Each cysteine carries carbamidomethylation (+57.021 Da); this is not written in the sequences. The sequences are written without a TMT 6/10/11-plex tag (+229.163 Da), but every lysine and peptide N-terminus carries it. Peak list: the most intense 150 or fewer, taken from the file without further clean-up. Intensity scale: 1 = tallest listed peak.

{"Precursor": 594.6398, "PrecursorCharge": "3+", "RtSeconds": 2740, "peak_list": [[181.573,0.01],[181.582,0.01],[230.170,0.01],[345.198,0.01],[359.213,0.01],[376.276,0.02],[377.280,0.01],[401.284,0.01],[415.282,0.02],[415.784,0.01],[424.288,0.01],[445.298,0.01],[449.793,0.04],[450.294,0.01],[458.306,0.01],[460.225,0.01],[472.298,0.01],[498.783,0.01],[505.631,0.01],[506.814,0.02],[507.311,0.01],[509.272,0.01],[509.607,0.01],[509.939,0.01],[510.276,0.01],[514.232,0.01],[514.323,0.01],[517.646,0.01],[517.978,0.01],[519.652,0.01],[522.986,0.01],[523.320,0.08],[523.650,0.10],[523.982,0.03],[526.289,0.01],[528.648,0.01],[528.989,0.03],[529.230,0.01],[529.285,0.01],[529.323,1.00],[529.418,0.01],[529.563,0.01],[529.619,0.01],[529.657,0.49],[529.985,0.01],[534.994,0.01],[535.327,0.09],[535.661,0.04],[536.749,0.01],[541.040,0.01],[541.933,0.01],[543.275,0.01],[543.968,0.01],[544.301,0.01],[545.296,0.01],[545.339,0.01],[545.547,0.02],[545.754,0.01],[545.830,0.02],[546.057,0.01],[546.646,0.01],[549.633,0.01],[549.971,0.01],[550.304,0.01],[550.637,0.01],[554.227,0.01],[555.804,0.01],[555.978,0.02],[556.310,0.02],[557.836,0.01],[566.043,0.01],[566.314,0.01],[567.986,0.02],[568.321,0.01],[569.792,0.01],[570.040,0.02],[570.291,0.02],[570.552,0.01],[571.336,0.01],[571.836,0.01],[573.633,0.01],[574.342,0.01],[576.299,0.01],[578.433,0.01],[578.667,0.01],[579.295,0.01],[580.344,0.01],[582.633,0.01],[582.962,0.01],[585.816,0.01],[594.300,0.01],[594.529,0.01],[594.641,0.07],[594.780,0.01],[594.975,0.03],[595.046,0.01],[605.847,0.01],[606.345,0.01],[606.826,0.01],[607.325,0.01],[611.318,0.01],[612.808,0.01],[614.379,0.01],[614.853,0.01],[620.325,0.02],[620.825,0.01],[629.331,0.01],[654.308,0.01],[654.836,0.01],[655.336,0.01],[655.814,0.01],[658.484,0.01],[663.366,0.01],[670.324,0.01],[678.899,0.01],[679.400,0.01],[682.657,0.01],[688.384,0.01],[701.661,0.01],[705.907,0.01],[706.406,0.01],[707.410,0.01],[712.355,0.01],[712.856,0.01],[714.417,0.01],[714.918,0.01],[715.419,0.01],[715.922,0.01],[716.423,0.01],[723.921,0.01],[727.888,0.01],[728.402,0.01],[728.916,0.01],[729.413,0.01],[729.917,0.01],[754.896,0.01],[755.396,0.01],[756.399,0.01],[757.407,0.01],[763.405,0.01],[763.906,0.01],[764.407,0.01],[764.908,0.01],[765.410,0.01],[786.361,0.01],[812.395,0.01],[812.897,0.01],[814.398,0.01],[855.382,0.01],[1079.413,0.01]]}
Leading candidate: EIKS[Phospho]NES[Phospho]K - probable
Mods: phosphorylation on S4 and phosphorylation on S7
Elemental formula: C62[13C]12H129N14[15N]3O28P2
Backbone bonds with an ion: 7 of 7
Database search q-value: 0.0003
Source protein: Protein BCP1, putative (PF3D7_1323900, A0A5K1K8R6)
Measured neutral mass: 1780.898 Da
Residues whose order the peaks leave open: none
Fragment assignments: 376.28: y1, 543.28: y2, 786.36: y4, 655.81: y6^2, 712.36: y7^2, 359.21: b1, 472.30: b2, 415.28: b3^2, 498.78: b4^2, 555.80: b5^2, 620.33: b6^2, 445.30: y2-H3PO4, 574.34: y3-H3PO4, 654.31: y3-H2O, 688.38: y4-H3PO4, 855.38: y5-H3PO4, 606.83: y6-H3PO4^2, 663.37: y7-H3PO4^2, 449.79: b4-H3PO4^2, 506.81: b5-H3PO4^2, 571.34: b6-H3PO4^2, 611.32: b6-H2O^2, 654.84: b7-H3PO4^2, 594.64: prec^3, 230.17: intact tag, 377.28: y1+i, 415.78: b3^2+i, 450.29: b4-H3PO4^2+i, 507.31: b5-H3PO4^2+i, 571.84: b6-H3PO4^2+i, 594.98: prec^3+i, 607.33: y6-H3PO4^2+i, 620.83: b6^2+i, 655.34: b7-H3PO4^2+i, 712.86: y7^2+i

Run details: Material from Plasmodium falciparum 3D7 was analysed. The sample: strain: 3D7 DiCre PP7-HA:loxP; material: schizonts (saponin-lysed parasite pellet); medium: RPMI 1640 with Albumax II in human erythrocytes; extract: SMOAC phosphopeptide enrichment, basic reversed-phase fractionation; tmt channels: vehicle (DMSO) vs rapamycin-induced PP7 disruption, 5 each; fraction: fraction 4. The peptides come from proteins digested with trypsin. Spectra from Orbitrap Eclipse, fragmentation method CID.